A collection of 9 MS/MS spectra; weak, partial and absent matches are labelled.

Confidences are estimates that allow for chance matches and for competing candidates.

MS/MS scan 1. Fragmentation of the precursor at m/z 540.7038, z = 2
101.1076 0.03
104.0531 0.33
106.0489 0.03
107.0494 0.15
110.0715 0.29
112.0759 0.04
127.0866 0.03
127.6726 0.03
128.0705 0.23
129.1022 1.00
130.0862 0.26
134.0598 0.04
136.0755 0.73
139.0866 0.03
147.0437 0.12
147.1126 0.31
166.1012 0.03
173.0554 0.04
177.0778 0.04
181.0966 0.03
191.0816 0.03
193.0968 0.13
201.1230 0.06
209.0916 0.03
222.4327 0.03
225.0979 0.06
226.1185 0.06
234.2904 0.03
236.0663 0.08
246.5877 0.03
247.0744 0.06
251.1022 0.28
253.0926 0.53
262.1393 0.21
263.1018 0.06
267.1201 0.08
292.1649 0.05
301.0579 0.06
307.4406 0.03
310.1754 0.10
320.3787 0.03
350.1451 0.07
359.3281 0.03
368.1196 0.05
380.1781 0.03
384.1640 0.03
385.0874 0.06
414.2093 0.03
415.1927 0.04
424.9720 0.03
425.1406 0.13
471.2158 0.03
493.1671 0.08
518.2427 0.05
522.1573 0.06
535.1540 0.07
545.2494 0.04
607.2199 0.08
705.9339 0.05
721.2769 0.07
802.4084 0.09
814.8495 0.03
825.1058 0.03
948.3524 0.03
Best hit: no confident match

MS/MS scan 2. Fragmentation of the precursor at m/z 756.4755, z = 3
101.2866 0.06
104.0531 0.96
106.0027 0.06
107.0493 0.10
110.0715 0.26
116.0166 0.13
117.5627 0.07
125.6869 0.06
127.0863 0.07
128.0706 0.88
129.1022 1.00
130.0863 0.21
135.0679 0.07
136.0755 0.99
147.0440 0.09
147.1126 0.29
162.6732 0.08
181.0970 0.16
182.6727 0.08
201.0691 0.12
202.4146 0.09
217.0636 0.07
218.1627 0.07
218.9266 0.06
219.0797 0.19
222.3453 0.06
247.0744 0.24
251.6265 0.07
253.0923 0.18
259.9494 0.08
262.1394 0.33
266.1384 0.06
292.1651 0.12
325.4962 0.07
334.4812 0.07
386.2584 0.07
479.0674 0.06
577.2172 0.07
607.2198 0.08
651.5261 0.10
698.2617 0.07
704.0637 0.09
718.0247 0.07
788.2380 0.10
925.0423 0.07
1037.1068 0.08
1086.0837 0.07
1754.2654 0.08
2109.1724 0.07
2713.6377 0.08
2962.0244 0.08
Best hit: unassigned

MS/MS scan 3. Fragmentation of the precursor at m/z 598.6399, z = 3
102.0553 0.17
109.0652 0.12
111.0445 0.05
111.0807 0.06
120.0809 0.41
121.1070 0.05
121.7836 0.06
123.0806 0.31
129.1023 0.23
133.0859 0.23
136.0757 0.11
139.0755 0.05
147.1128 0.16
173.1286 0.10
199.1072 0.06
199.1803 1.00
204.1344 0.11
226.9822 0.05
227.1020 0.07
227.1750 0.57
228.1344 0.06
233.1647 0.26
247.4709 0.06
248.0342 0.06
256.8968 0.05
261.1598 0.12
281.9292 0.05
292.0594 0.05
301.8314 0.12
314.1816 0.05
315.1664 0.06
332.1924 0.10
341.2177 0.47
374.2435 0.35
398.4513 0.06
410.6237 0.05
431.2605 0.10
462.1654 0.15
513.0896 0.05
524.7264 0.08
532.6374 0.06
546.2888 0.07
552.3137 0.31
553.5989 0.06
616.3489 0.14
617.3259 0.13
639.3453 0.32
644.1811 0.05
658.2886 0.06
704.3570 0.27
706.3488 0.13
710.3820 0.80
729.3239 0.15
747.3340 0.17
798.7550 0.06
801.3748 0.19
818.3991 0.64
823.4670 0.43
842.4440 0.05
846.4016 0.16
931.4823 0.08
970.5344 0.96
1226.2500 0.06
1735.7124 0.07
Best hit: no reliable match

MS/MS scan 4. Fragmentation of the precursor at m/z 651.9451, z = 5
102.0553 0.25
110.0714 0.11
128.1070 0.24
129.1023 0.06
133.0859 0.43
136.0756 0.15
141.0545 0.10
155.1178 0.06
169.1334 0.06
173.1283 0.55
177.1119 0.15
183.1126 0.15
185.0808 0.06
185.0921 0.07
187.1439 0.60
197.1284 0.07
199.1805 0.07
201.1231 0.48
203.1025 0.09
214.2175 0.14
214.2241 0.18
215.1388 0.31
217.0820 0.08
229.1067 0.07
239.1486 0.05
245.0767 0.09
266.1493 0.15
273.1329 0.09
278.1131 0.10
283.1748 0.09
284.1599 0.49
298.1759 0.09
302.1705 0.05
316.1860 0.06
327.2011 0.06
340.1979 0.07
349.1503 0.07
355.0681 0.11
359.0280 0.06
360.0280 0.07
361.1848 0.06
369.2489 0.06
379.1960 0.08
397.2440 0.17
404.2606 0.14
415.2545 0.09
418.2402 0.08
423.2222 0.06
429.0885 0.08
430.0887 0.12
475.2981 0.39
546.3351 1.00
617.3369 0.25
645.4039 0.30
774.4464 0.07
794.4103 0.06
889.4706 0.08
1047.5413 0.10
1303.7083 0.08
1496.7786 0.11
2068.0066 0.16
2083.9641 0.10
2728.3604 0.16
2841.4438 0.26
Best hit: VTTIIGYGAPNKSDTAGIHGAALGTDEVAATRK (prob. 0.90)
Assigned peaks: E immonium = 102.0553, H immonium = 110.0714, y1-H2O = 129.1023, Y immonium = 136.0756, a2 = 173.1283, b2-H2O = 183.1126, internal TT-H2O = 185.0921, internal TI-CO = 187.1439, internal TI-H2O = 197.1284, b2 = 201.1231, internal TT = 203.1025, internal TI = 215.1388, internal DT = 217.0820, internal DE = 245.0767, internal GYG = 278.1131, b3-H2O = 284.1599, internal TTI-H2O = 298.1759, b3 = 302.1705, internal TTI = 316.1860, internal PNK = 340.1979, internal GYGA = 349.1503, b4-H2O = 397.2440, y3 = 404.2606, b4 = 415.2545, y4 = 475.2981, y5 = 546.3351, y6 = 645.4039, y7 = 774.4464, y8 = 889.4706, y10 = 1047.5413, y15 = 1496.7786, y28 = 2728.3604, y29 = 2841.4438

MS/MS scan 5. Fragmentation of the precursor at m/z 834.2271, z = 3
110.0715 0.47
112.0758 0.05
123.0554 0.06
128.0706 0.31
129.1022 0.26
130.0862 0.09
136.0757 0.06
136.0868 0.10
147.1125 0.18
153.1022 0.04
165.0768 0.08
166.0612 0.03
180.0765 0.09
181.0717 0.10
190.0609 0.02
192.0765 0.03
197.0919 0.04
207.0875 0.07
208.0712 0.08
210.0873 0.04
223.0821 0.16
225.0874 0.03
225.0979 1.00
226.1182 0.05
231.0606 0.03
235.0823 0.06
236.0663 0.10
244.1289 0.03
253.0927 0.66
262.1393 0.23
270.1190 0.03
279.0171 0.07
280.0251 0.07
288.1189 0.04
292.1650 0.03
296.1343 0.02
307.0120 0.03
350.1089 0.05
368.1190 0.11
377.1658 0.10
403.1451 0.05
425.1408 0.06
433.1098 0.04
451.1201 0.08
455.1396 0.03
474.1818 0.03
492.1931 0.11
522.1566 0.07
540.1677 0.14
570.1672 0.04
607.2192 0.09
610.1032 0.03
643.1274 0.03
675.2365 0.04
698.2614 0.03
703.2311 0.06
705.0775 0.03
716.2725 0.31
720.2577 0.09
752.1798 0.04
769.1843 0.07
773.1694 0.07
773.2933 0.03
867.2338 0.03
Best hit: no peptide assigned

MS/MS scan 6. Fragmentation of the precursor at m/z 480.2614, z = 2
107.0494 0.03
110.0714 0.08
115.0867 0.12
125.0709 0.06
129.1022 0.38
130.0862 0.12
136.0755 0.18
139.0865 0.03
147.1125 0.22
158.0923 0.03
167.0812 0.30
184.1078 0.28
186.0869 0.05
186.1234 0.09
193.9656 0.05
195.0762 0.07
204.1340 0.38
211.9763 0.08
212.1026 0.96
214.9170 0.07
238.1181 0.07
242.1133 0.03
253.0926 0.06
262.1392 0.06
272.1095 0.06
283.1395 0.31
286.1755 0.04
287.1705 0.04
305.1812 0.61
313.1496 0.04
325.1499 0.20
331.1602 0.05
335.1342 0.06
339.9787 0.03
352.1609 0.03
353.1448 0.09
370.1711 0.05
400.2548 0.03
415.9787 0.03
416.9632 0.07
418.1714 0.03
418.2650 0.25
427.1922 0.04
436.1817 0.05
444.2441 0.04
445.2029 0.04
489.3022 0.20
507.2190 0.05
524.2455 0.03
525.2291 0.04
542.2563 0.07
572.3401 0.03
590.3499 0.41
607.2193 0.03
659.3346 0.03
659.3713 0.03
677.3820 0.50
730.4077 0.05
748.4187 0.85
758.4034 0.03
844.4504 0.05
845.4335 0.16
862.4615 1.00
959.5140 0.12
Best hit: no confident match

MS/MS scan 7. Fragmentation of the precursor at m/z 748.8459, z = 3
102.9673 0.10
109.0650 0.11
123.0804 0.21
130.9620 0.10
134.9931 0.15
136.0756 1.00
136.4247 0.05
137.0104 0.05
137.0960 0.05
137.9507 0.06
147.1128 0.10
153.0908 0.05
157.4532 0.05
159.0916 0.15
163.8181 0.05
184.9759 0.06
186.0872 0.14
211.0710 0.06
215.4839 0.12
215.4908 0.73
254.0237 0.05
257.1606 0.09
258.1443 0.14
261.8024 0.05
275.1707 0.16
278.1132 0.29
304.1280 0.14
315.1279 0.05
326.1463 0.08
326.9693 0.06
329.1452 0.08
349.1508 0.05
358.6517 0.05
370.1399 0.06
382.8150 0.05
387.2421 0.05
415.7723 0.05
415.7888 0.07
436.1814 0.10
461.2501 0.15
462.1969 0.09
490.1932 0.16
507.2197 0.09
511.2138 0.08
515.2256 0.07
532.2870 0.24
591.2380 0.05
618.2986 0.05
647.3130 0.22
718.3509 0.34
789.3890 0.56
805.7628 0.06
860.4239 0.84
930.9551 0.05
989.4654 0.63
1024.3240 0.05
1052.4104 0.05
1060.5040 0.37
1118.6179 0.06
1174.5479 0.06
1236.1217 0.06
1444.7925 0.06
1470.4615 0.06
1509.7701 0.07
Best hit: unknown

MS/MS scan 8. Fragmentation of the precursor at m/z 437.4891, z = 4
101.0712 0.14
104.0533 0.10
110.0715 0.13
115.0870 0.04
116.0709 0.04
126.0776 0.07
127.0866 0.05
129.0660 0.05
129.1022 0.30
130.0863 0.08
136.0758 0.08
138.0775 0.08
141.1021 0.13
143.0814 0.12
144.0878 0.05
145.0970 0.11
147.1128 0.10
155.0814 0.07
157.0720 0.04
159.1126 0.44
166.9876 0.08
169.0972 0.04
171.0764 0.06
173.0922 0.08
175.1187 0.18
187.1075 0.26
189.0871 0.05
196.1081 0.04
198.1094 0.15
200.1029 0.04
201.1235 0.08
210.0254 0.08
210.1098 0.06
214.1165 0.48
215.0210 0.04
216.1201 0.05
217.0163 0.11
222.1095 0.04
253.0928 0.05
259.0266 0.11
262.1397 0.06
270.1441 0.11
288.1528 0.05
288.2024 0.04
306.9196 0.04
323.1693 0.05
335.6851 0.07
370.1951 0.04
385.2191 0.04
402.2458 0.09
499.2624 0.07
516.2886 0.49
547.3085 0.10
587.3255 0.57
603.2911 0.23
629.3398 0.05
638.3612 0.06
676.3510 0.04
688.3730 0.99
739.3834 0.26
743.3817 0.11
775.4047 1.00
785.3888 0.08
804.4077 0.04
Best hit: no peptide assigned

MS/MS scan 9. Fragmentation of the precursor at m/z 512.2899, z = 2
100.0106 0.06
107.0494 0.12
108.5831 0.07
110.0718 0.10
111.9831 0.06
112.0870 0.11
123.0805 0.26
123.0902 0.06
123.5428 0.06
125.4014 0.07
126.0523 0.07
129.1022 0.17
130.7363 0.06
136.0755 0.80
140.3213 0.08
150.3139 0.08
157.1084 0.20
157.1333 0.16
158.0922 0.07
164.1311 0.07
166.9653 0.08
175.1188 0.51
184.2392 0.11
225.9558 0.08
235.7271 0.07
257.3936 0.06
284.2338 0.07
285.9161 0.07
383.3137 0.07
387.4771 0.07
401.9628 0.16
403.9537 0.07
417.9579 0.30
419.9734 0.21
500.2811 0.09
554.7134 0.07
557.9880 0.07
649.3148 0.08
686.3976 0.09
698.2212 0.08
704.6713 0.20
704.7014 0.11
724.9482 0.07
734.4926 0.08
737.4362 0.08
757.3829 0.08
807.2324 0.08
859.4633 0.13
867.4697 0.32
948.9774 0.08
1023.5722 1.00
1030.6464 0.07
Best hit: RPVFSVYR (prob. 0.70); or something else (prob. 0.30)
Assigned peaks: R-NH3 immonium = 112.0870, Y immonium = 136.0755, y1-H2O = 157.1084, y1-NH3 = 158.0922, y1 = 175.1188, b6 = 686.3976, y7 = 867.4697, precursor = 1023.5722

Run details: Species sampled: Synechocystis sp. PCC 6803. The protease used was trypsin. Spectra from Q Exactive HF. Fragment peaks have been charge-reduced to 1+ wherever their charge could be determined.